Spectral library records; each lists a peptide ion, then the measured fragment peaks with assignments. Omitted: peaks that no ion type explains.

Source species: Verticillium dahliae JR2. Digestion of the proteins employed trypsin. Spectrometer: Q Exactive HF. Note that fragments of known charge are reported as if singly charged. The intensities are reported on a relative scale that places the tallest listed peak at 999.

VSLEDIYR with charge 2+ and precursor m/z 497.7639
72.08 999 Imm-V
86.10 607 Imm-L/I
102.06 18 Imm-E
136.08 83 Imm-Y
159.11 375 a2
169.10 26 b2-H2O
173.13 277 internal SL-CO
175.12 239 y1
187.11 292 b2
201.12 111 internal SL
215.14 142 internal LE-CO
243.13 67 internal LE
282.18 98 b3-H2O
321.16 112 y2-NH3
338.18 124 y2
434.24 47 y3-NH3
445.19 25 internal SLED
451.27 456 y3
549.27 29 y4-NH3
566.29 647 y4
677.33 74 y5-H2O
678.32 32 y5-NH3
695.34 764 y5
808.42 668 y6
877.44 63 y7-H2O
895.45 974 y7
Match confidence: 99%

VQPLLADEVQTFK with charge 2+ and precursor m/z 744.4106
120.08 293 Imm-F
129.10 289 y1-H2O
147.11 121 y1
183.15 825 internal PL-CO
211.11 265 b2-NH3
211.14 702 internal PL
228.13 644 b2
294.18 98 y2
324.23 147 internal PLL
523.29 120 y4
630.85 107 y11++
751.40 105 y6
866.44 264 y7
937.46 573 y8
1050.55 847 y9
1163.63 167 y10
1260.68 999 y11
Match confidence: 99%